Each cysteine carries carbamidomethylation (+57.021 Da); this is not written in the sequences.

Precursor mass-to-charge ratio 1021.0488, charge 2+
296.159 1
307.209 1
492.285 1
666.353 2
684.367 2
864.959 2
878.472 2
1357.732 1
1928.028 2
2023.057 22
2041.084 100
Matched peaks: 296.159 (b3-NH3); 666.353 (b7-H2O); 684.367 (b7); 864.959 (y18++); 1357.732 (y14); 2041.084 (p)
Plausible peptides: {"QALADGKPVAGICAGTTALAR": "weak, 60%"}
Observed mass: 2040.083 Da

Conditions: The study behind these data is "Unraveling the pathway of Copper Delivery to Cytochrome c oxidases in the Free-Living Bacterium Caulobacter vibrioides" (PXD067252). The sample was taken from Caulobacter vibrioides NA1000. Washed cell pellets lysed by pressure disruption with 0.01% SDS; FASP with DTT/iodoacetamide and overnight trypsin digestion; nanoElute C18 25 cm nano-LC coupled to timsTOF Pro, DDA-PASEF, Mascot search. Recorded for this sample: strain: NA1000; material: whole cells. Digestion: trypsin. Note that the instrument was timsTOF Pro.